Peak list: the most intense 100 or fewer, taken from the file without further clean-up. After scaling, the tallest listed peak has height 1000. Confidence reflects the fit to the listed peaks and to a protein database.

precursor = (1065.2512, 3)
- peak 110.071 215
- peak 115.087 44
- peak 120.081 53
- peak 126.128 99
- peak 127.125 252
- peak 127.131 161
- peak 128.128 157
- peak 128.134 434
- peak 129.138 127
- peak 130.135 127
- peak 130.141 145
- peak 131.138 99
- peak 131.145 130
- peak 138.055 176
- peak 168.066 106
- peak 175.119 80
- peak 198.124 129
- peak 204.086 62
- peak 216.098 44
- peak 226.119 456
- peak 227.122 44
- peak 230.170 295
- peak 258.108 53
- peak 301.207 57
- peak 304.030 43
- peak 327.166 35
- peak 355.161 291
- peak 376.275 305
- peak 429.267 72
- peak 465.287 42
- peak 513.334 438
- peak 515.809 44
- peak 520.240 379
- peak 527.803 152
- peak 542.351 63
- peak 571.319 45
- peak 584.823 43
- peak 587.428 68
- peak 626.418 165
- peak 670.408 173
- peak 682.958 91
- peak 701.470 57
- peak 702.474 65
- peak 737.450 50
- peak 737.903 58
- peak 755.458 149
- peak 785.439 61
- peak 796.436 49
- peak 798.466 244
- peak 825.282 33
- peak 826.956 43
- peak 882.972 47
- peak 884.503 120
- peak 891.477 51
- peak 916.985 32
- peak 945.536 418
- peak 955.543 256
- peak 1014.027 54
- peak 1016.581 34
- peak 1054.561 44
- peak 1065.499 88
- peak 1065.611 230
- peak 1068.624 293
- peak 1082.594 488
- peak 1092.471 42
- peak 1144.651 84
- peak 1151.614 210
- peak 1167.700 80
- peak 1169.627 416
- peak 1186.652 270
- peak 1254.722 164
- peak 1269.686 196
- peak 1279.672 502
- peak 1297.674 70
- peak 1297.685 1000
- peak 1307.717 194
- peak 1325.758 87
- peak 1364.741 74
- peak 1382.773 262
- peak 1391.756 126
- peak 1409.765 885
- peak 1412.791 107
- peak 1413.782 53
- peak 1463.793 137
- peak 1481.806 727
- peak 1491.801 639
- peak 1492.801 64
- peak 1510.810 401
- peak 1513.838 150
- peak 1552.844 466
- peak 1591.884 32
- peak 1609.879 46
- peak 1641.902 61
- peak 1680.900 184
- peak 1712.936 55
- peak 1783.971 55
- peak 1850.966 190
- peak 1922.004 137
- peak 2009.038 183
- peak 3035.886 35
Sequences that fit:
  (tmt)-AQIQQFHSQIAAQTSASVLAEELHK(tmt) (0.99)
Modified residues: a TMT 6/10/11-plex tag on the N-terminus and a TMT 6/10/11-plex tag on K25
Theoretical neutral mass: 3192.7297 Da
Bond coverage: 24 of 24
Organism: Homo sapiens
Neutral mass: 3192.732 Da
Peak labels: {"110.071": "Imm-H", "120.081": "Imm-F", "126.128": "reporter ion", "127.125": "reporter ion", "127.131": "reporter ion", "128.128": "reporter ion", "128.134": "reporter ion", "129.138": "reporter ion", "130.135": "reporter ion", "130.141": "reporter ion", "131.138": "reporter ion", "131.145": "reporter ion", "216.098": "int. SQ", "230.170": "tag ion", "301.207": "b(1)", "376.275": "y(1)", "429.267": "b(2)", "513.334": "y(2)", "542.351": "b(3)", "626.418": "y(3)", "670.408": "b(4)", "737.450": "y(4)-H2O", "755.458": "y(4)", "798.466": "b(5)", "882.972": "b(14)-NH3^2+", "884.503": "y(5)", "891.477": "b(14)^2+", "945.536": "b(6)", "955.543": "y(6)", "1014.027": "b(17)^2+", "1054.561": "b(18)-H2O^2+", "1068.624": "y(7)", "1082.594": "b(7)", "1151.614": "b(8)-H2O", "1167.700": "y(8)", "1169.627": "b(8)", "1254.722": "y(9)", "1269.686": "a(9)", "1279.672": "b(9)-H2O", "1297.685": "b(9)", "1325.758": "y(10)", "1412.791": "y(11)", "1413.782": "y(11) 13C", "1463.793": "b(11)-H2O", "1481.806": "b(11)", "1513.838": "y(12)", "1552.844": "b(12)", "1641.902": "y(13)", "1680.900": "b(13)", "1712.936": "y(14)", "1783.971": "y(15)", "1850.966": "b(15)-H2O", "1922.004": "b(16)-H2O", "2009.038": "b(17)-H2O"}

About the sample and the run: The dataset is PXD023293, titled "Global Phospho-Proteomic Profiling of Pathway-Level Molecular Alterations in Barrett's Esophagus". The specimen is from Homo sapiens. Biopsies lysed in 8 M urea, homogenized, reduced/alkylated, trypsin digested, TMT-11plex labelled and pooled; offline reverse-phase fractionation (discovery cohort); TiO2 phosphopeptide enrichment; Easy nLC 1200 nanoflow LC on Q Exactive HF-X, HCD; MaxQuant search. Conditions of this sample: material: esophageal biopsy; multiplexed: Barrett's esophagus, paired adjacent normal and non-Barrett's control biopsies. Digestion was done with trypsin. MS used: Q Exactive HF-X. Multiply charged fragments may be listed at their singly charged m/z, since the data were charge-deconvoluted.